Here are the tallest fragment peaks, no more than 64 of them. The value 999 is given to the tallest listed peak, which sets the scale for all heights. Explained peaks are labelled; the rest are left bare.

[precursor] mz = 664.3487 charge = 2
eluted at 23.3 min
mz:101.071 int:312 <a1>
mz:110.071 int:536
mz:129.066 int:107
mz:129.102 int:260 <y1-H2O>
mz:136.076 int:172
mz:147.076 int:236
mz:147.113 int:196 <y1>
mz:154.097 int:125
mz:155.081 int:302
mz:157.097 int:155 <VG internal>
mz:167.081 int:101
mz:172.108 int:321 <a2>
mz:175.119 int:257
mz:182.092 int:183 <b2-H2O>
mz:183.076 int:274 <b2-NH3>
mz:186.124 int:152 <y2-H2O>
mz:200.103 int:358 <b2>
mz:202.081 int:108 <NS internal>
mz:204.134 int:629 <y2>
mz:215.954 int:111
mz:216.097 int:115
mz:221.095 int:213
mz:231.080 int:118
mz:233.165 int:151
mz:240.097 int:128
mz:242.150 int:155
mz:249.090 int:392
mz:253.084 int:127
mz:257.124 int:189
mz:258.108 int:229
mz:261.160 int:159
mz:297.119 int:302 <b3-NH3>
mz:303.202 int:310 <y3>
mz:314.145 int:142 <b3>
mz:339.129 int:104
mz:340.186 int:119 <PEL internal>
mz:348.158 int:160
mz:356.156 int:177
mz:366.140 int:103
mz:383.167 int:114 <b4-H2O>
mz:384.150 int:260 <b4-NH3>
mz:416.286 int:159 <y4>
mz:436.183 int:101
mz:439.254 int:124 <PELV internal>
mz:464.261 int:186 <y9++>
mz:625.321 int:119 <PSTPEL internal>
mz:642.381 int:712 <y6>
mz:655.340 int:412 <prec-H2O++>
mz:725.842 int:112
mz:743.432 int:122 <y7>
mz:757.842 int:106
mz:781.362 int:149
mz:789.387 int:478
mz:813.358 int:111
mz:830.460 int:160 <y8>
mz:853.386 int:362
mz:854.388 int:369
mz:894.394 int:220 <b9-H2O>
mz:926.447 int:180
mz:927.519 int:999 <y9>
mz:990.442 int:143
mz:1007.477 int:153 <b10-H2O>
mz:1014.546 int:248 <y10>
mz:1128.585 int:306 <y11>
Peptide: QANSPSTPELVGK
Certainty: 0.99
Alternatives: none
Modified residues: none
Elemental formula: C56H94N16O21
Theoretical neutral mass: 1326.6779 Da
Precursor error: +3.7 ppm
Matched intensity: 55%
Cleavages seen: 10 of 12
Species: Mycobacterium tuberculosis
Order not shown by the fragments: Q1-A2, P8-E9

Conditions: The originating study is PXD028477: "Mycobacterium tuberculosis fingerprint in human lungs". The study covers Homo sapiens and Mycobacterium tuberculosis H37Rv. Sample details: material: exhaled breath condensate; extract: total protein, trypsin digest. Digestion was done with trypsin. The instrument was Q Exactive HF-X.